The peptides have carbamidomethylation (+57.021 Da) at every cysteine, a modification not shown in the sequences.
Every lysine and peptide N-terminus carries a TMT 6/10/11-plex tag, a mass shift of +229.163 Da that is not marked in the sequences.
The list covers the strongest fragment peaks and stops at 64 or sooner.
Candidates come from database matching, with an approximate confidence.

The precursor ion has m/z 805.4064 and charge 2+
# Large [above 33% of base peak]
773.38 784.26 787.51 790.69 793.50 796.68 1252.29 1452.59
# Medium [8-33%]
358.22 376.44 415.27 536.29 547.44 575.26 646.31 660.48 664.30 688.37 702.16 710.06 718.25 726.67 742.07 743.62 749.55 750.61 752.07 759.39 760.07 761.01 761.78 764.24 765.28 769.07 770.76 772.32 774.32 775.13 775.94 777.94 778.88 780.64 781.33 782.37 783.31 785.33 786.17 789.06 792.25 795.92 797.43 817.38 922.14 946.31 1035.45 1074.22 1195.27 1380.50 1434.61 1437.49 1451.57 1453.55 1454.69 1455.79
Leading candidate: QGCIEEQCK - 99%
PTMs: only the fixed ones
Chemical formula: C60[13C]8H114N16[15N]2O22S2
Monoisotopic mass: 1608.8006 Da
Taxon: Homo sapiens
Measured neutral mass: 1608.798 Da
Fragment ions:
* 358.22 = b1 or y1-H2O
* 415.27 = b2
* 536.29 = y2
* 575.26 = b3
* 646.31 = y3-H2O
* 664.30 = y3
* 688.37 = b4
* 793.50 = y4
* 796.68 = prec-H2O^2+
* 817.38 = b5
* 922.14 = y5
* 946.31 = b6
* 1035.45 = y6
* 1074.22 = b7
* 1195.27 = y7
* 1252.29 = y8

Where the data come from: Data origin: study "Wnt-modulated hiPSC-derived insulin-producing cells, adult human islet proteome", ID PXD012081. The biological source of the sample is Homo sapiens. Conditions of this sample: run type: fraction series; material: hiPSC-derived pancreatic endocrine cells and adult pancreatic islets (mixed in TMT pool); extract: basic pH reversed-phase peptide fraction. Enzyme: trypsin. Peptides were fragmented with CID and the spectra were recorded on Orbitrap Fusion. Low-resolution MS/MS; allow 0.5 m/z on fragment masses.